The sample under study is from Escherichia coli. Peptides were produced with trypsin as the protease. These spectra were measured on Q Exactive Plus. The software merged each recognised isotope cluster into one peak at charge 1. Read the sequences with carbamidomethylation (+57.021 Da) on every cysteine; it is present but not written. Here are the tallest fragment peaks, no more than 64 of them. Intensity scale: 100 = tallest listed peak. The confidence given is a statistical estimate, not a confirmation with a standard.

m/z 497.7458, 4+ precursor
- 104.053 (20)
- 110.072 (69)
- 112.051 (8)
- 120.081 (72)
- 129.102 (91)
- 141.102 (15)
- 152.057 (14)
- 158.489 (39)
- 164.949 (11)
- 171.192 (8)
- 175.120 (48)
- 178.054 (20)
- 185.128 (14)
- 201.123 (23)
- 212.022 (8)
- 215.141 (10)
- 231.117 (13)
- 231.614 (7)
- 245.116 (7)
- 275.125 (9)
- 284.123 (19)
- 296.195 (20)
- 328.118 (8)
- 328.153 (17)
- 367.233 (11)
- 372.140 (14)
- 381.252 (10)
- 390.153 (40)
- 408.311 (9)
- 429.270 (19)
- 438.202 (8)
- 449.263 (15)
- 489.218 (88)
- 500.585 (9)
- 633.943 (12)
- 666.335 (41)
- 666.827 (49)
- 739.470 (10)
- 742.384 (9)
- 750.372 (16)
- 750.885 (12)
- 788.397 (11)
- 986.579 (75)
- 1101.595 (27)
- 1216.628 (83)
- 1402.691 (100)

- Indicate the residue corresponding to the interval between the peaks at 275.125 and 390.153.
  The gap is 115.028, which matches aspartate (D), residue mass 115.027.

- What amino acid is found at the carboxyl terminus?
  Arginine, symbol R.

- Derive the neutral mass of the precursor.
  1986.954 Da. Working: subtract the proton mass 1.00728 from the m/z, then multiply by 4.

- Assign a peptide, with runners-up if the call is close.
  1) HHDVPADDDETQALLRR [99%]

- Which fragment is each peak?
  y1 175.120
y7 2+ 429.270
y8 986.579
y9 1101.595
y10 1216.628
y11 2+ 666.335
y12 1402.691
y13 2+ 750.372
y13 3+ 500.585
b2 275.125
b3 390.153
b4 489.218
b4 2+ 245.116
y6-NH3 739.470
b3-H2O 372.140
int(AL) 185.128
int(PAD) 284.123
imm(H) 110.072

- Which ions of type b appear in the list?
  b2, b3 and b4.

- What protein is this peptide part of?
  Uncharacterized chaperone protein YegD (yegD, P36928), residues 53 to 69.

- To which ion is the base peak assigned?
  It is y12 at m/z 1402.691: the last 12 residues (ADDDETQALLRR), charge 1+.